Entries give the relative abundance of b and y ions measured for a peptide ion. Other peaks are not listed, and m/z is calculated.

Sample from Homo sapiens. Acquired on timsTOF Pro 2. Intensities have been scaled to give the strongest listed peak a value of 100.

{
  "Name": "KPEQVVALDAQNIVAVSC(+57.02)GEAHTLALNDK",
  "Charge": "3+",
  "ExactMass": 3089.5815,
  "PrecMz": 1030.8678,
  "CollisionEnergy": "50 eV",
  "msms": [[560.3038,23.2,"y5"],[647.3435,52.7,"b12^2+"],[664.8168,75.4,"y12^2+"],[673.3879,47.8,"y6"],[681.3930,63.0,"b6"],[703.8856,19.2,"b13^2+"],[708.3328,25.6,"y13^2+"],[752.4301,18.2,"b7"],[753.4197,34.5,"b14^2+"],[757.8670,91.1,"y14^2+"],[865.5142,42.4,"b8"],[881.9885,21.2,"b17^2+"],[980.5411,47.8,"b9"],[982.5316,26.6,"y9"],[1051.5782,26.6,"b10"],[1168.5957,67.0,"y11"],[1179.6368,25.6,"b11"],[1205.6052,100.0,"y23^2+"],[1209.6078,34.0,"b23^2+"],[1255.1394,33.0,"y24^2+"],[1266.1498,56.2,"b24^2+"],[1293.6797,30.5,"b12"],[1415.6583,26.1,"y13"],[1514.7268,25.6,"y14"],[1585.7639,25.6,"y15"],[1684.8323,4.4,"y16"]]
}

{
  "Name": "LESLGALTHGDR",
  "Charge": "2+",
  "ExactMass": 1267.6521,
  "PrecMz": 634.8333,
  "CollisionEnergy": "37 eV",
  "msms": [[243.1339,21.9,"b2"],[330.1660,46.0,"b3"],[347.1674,26.1,"y3"],[484.2263,100.0,"y4"],[571.3086,30.1,"b6"],[585.2739,36.4,"y5"],[698.3580,41.1,"y6"],[769.3951,15.2,"y7"],[785.4404,35.1,"b8"],[826.4166,92.7,"y8"],[922.4993,37.7,"b9"],[939.5007,23.5,"y9"],[1026.5327,29.5,"y10"],[1155.5753,24.5,"y11"]]
}

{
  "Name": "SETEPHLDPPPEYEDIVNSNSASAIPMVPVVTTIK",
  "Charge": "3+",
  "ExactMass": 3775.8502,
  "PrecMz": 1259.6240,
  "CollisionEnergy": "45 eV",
  "msms": [[462.2922,56.4,"y4"],[542.8254,100.0,"y10^2+"],[561.3607,80.7,"y5"],[757.4365,15.7,"y15^2+"],[757.4818,66.4,"y7"],[856.5502,92.1,"y8"],[987.5907,41.4,"y9"],[1084.6434,51.4,"y10"],[1197.7275,6.4,"y11"],[1211.5377,42.1,"b22^2+"],[1255.0537,34.3,"b23^2+"],[1347.1143,61.4,"b25^2+"],[1355.7966,47.9,"y13"]]
}

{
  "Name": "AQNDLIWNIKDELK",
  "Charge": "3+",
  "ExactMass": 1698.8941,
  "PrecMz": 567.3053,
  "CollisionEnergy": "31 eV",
  "msms": [[314.1459,61.0,"b3"],[373.2263,58.7,"y6^2+"],[430.2478,48.4,"y7^2+"],[504.2664,40.8,"y4"],[523.2875,67.1,"y8^2+"],[542.2569,36.6,"b5"],[579.8295,42.7,"y9^2+"],[632.3614,51.2,"y5"],[636.3715,60.1,"y10^2+"],[693.8850,10.8,"y11^2+"],[745.4454,41.3,"y6"],[750.9065,100.0,"y12^2+"],[859.4883,60.5,"y7"],[1045.5676,77.0,"y8"],[1158.6517,63.4,"y9"],[1271.7358,30.5,"y10"]]
}

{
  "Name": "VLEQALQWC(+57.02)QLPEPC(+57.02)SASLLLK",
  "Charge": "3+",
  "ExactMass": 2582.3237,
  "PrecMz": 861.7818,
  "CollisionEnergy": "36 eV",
  "msms": [[494.7784,44.0,"y9^2+"],[573.3970,10.3,"y5"],[607.8261,55.6,"y11^2+"],[644.4341,37.9,"y6"],[654.3821,100.0,"b6"],[664.3682,55.6,"y12^2+"],[782.4407,42.2,"b7"],[808.4128,62.9,"y14^2+"],[968.5200,26.7,"b8"],[988.5496,35.4,"y9"],[1121.5715,22.0,"y19^2+"],[1128.5507,15.5,"b9"],[1214.6449,15.9,"y11"],[1369.6932,25.4,"b11"],[1455.7876,17.7,"y13"]]
}

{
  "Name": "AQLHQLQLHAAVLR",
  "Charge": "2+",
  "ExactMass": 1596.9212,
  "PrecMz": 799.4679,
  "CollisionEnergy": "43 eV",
  "msms": [[450.2459,67.3,"b4"],[529.3456,50.9,"y5"],[578.3045,36.4,"b5"],[666.4045,6.7,"y6"],[691.3886,33.3,"b6"],[779.4886,100.0,"y7"],[819.4471,46.1,"b7"],[907.5472,67.9,"y8"],[932.5312,45.5,"b8"],[1020.6313,28.5,"y9"],[1140.6272,41.2,"b10"],[1148.6898,41.8,"y10"],[1285.7488,12.7,"y11"],[1398.8329,31.5,"y12"]]
}

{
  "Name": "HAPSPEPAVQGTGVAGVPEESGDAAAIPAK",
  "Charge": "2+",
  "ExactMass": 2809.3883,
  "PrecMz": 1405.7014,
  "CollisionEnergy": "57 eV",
  "msms": [[619.2834,100.0,"b6"],[787.3734,25.2,"b8"],[886.4418,47.6,"b9"],[1029.5211,47.6,"y11"],[1255.6165,84.5,"y13"],[1328.6593,97.1,"b14"]]
}

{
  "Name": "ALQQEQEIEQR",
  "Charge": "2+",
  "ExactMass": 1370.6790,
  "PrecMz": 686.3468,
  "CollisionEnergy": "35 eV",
  "msms": [[303.1775,47.4,"y2"],[313.1870,33.7,"b3"],[432.2201,19.6,"y3"],[441.2456,26.7,"b4"],[545.3042,100.0,"y4"],[570.2882,45.6,"b5"],[674.3468,31.5,"y5"],[698.3468,80.0,"b6"],[802.4053,86.3,"y6"],[827.3894,23.7,"b7"],[931.4479,34.8,"y7"],[1059.5065,71.9,"y8"],[1187.5651,37.4,"y9"],[1197.5746,15.6,"b10"]]
}

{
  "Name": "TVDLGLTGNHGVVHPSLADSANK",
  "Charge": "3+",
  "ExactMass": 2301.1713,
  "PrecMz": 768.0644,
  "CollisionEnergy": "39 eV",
  "msms": [[261.1557,16.7,"y2"],[316.1503,68.8,"b3"],[332.1928,14.9,"y3"],[419.2249,29.3,"y4"],[429.2344,11.0,"b4"],[451.7325,38.1,"y9^2+"],[486.2558,14.2,"b5"],[520.2620,24.4,"y10^2+"],[533.2698,6.9,"b11^2+"],[534.2518,22.3,"y5"],[569.7962,4.8,"y11^2+"],[599.3399,21.3,"b6"],[605.2889,14.4,"y6"],[619.3304,1.1,"y12^2+"],[647.8411,9.0,"y13^2+"],[700.3876,15.5,"b7"],[700.8677,28.9,"b14^2+"],[716.3706,14.2,"y14^2+"],[718.3730,19.2,"y7"],[749.3940,9.0,"b15^2+"],[757.4091,5.7,"b8"],[773.3920,40.9,"y15^2+"],[792.9101,6.2,"b16^2+"],[801.9028,26.1,"y16^2+"],[805.4050,13.1,"y8"],[849.4521,7.6,"b17^2+"],[852.4266,64.3,"y17^2+"],[902.4578,80.8,"y9"],[908.9686,26.6,"y18^2+"],[937.4794,100.0,"y19^2+"],[942.4841,8.1,"b19^2+"],[986.0002,16.4,"b20^2+"],[994.0214,28.1,"y20^2+"],[1008.5109,6.2,"b10"],[1021.5187,14.9,"b21^2+"],[1039.5167,5.4,"y10"],[1051.5349,67.6,"y21^2+"],[1065.5323,6.4,"b11"],[1078.5402,18.1,"b22^2+"],[1101.0691,14.4,"y22^2+"],[1138.5851,11.2,"y11"],[1164.6007,6.0,"b12"],[1237.6536,9.5,"y12"],[1263.6692,17.4,"b13"],[1294.6750,17.5,"y13"],[1400.7281,15.8,"b14"],[1431.7339,1.1,"y14"],[1497.7809,2.6,"b15"]]
}

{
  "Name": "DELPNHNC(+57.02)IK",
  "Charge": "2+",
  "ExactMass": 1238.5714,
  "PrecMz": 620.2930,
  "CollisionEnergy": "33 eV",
  "msms": [[420.2275,97.5,"y3"],[569.2566,98.1,"b5"],[671.3293,100.0,"y5"],[785.3723,6.4,"y6"],[882.4250,60.5,"y7"],[995.5091,48.4,"y8"],[1093.4731,56.1,"b9"]]
}

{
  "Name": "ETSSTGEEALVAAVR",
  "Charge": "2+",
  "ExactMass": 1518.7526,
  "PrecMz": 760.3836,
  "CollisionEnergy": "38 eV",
  "msms": [[274.1874,54.1,"y2"],[345.2245,43.2,"y3"],[416.2616,98.6,"y4"],[506.2093,94.6,"b5"],[515.3300,100.0,"y5"],[563.2308,45.9,"b6"],[628.4141,35.8,"y6"],[699.4512,81.7,"y7"],[828.4938,45.3,"y8"],[892.3530,53.4,"b9"],[957.5364,48.0,"y9"],[1014.5579,64.8,"y10"],[1115.6055,81.7,"y11"],[1202.6376,20.9,"y12"],[1289.6696,89.8,"y13"]]
}

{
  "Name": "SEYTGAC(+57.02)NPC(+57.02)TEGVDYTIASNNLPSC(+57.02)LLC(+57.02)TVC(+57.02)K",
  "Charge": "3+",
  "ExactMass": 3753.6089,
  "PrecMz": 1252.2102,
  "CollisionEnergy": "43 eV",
  "msms": [[507.2596,26.6,"y4"],[609.2515,50.0,"b6"],[667.2902,36.5,"y5"],[769.2821,45.0,"b7"],[833.3915,64.4,"y14^2+"],[883.3251,68.5,"b8"],[925.4521,100.0,"y16^2+"],[975.9760,58.5,"y17^2+"],[1057.5076,54.9,"y18^2+"],[1164.5553,14.4,"y20^2+"],[1193.0660,58.5,"y21^2+"],[1237.5737,64.4,"y10"],[1241.4562,9.9,"b11"],[1665.7758,16.2,"y14"]]
}

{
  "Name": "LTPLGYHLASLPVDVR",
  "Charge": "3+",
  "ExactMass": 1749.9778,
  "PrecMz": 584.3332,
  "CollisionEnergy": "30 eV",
  "msms": [[215.1390,17.9,"b2"],[274.1874,48.1,"y2"],[389.2143,21.3,"y3"],[488.2827,22.5,"y4"],[585.3355,100.0,"y5"],[663.8619,29.8,"y12^2+"],[698.4196,14.2,"y6"],[720.4039,21.9,"y13^2+"],[768.9303,27.9,"y14^2+"],[785.4516,34.0,"y7"],[788.9403,9.4,"b15^2+"],[819.4541,19.8,"y15^2+"],[856.4887,20.6,"y8"],[969.5728,14.4,"y9"],[1053.5728,13.7,"b10"]]
}